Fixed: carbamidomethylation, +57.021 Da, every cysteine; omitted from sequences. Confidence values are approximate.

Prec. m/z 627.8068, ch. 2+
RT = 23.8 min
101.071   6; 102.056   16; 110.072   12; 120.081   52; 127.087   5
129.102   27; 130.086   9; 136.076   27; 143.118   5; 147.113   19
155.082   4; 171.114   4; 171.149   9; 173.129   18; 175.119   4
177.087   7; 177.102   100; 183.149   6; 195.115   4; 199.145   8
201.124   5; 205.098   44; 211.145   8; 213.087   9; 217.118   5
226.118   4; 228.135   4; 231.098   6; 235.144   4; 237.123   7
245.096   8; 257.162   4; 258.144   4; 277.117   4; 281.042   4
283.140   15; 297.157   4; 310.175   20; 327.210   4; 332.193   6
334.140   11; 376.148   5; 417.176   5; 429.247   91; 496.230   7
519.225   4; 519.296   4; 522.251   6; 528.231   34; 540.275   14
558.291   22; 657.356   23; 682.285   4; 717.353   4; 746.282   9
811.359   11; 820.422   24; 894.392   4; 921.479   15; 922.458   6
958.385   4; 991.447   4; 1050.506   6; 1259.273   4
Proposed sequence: GFETYVEPGQK (prob. 0.99)
Mods: none | Theoretical neutral mass: 1253.5928 Da | Mass error: +5.0 ppm | Explained intensity: 67% | Backbone bonds with an ion: 8 of 10 | Protein: PTS system, glucose subfamily, IIA component (ptbA, B0MHY1) | Protein positions: 95-105 | Taxon: Anaerostipes caccae
Peak assignments: 147.113 is y1, 332.193 is y3, 429.247 is y4, 558.291 is y5, 657.356 is y6, 820.422 is y7, 1050.506 is y9, 205.098 is b2, 334.140 is b3, 129.102 is y1-H2O, 130.086 is y1-NH3, 257.162 is y2-H2O, 258.144 is y2-NH3, 540.275 is y5-H2O, 417.176 is b4-H2O, 177.102 is a2, 127.087 is int PG-CO, 155.082 is int PG, 213.087 is int ET-H2O, 231.098 is int ET, 277.117 is int FE, 283.140 is int PGQ, 101.071 is immonium Q, 102.056 is immonium E, 120.081 is immonium F, 136.076 is immonium Y

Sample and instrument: Species listed for the study: Anaerostipes caccae and Pseudoramibacter alactolyticus. Experimental condition: material: cells; time: mid-exponential phase. Protease for the digest: trypsin. Instrument and fragmentation method: Q Exactive, HCD.